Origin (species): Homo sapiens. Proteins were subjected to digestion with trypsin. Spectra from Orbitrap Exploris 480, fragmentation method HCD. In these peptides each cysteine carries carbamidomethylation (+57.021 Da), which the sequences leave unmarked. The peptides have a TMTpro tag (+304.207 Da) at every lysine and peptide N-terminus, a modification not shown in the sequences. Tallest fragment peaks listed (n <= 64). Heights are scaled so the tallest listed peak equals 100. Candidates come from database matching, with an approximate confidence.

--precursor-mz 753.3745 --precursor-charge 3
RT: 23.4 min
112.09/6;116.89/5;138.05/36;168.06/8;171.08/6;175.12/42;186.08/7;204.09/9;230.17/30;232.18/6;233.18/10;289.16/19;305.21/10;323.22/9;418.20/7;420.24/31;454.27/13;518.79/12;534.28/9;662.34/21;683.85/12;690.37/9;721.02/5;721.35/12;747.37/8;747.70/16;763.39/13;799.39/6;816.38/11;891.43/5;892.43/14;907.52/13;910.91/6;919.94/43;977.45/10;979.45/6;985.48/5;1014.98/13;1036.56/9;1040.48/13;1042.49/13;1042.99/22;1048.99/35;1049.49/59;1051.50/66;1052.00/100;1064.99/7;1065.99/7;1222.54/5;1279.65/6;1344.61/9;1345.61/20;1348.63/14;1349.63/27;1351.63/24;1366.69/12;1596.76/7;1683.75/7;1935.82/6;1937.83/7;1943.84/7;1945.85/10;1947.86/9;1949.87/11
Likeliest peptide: DGGQTESNEEGKENR, 99%
PTMs: only the fixed ones | Molecular formula: C78[13C]14H150N24[15N]4O37 | Theoretical neutral mass: 2257.1068 Da | Mass error: -2.3 ppm | Share of listed intensity explained: 34% | Protein match: Ubiquitin-associated protein 2-like (UBAP2L, Q14157) | Neutral mass: 2257.102 Da | Residues the ladder does not order: N8-E9, G11-K12
Peak assignments:
mz,ion
112.09,immonium R-NH3
175.12,y1
289.16,y2
305.21,intact tag
418.20,y3
420.24,b1
454.27,y5^2
518.79,y6^2
534.28,b3
662.34,b4
683.85,y9^2
747.37,prec-H2O^3
747.70,prec-NH3^3
763.39,b5
891.43,y13^2
892.43,b6
907.52,y5
919.94,y14^2
979.45,b7
985.48,b13^2
1036.56,y6
1222.54,b9
1279.65,y8
1366.69,y9
1596.76,y11